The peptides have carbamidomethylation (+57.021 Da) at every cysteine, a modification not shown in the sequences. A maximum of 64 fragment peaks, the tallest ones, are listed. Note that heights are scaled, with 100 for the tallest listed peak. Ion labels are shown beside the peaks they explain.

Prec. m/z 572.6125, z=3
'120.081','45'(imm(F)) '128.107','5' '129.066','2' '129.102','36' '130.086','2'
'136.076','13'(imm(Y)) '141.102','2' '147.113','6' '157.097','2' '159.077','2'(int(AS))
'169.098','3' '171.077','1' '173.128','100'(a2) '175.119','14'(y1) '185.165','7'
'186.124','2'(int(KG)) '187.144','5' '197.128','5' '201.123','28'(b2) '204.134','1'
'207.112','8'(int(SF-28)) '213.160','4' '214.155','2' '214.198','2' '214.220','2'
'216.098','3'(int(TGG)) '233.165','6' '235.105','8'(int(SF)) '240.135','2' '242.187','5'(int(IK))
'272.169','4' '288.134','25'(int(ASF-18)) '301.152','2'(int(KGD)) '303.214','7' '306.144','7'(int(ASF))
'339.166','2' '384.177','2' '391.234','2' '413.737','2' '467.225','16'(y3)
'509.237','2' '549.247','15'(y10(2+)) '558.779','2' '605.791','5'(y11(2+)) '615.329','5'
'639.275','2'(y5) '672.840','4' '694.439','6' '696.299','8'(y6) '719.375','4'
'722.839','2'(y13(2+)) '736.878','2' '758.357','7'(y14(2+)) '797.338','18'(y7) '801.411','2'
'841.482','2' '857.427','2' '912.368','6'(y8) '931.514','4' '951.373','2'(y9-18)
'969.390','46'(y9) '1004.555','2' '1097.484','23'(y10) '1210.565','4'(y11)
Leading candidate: SLASFIKGDTGGDYER (high)
Mods: none | Molecular formula: C74H114N20O27 | Error: -0.3 ppm | Explained intensity: 74% | Species: Dreissena polymorpha

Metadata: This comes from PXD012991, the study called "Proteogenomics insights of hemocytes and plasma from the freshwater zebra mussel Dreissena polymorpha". Source organism: Dreissena polymorpha. Enzymatic digestion was performed using trypsin. Instrument used: Q Exactive.